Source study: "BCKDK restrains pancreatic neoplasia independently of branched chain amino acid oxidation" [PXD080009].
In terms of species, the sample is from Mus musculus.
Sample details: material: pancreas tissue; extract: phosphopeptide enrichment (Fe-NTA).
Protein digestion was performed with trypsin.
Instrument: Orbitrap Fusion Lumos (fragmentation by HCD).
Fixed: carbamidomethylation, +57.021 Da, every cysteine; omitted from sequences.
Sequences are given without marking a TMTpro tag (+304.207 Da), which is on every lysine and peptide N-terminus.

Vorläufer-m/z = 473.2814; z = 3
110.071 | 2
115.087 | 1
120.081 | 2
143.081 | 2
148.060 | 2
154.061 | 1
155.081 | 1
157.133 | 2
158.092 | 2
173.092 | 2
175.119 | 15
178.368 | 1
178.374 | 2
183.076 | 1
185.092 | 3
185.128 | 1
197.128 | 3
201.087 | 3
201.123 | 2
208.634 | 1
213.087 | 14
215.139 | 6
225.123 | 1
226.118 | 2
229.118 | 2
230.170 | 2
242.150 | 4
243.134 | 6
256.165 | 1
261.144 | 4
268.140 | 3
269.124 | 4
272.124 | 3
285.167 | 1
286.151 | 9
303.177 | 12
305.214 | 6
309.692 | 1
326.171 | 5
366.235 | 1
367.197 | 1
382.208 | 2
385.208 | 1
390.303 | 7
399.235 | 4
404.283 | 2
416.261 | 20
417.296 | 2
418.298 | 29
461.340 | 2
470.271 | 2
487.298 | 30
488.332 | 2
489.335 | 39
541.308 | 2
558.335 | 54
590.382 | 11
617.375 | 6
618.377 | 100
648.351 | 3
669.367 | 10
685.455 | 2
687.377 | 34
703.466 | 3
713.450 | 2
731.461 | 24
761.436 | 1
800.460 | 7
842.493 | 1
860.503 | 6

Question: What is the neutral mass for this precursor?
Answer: 1416.822 Da = 3 × (m/z − 1.00728).

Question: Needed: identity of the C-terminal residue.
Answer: Arginine, R.

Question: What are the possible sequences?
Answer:
1. LAELEAALQR, 0.99

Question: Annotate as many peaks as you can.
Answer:
y(1): 175.119
y(2): 303.177
y(3): 416.261
y(3) 2+: 208.634
y(4): 487.298
y(5): 558.335
y(6): 687.377
y(7): 800.460
b(1): 418.298
b(2): 489.335
b(3): 618.377
b(4): 731.461
b(5): 860.503
y(1)-NH3: 158.092
y(2)-H2O: 285.167
y(2)-NH3: 286.151
y(3)-NH3: 399.235
y(4)-NH3: 470.271
y(5)-NH3: 541.308
y(6)-H2O: 669.367
b(4)-H2O: 713.450
b(5)-H2O: 842.493
a(1): 390.303
a(2): 461.340
a(3): 590.382
a(4): 703.466
AA-CO internal: 115.087
AA internal: 143.081
AL-CO internal: 157.133
AE-CO internal: 173.092
AE-H2O internal: 183.076
AL internal: 185.128
AE internal: 201.087
EL-CO internal: 215.139
EL-H2O internal: 225.123
LQ internal: 242.150
EL internal: 243.134
AAL internal: 256.165
EAA internal: 272.124
LEAA internal: 385.208
tag ion: 305.214

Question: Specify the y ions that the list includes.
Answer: y1, y2, y3, y4, y5, y6 and y7.

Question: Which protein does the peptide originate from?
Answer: Keratin, type II cytoskeletal 8 (Krt8, P11679), residues 359 to 368.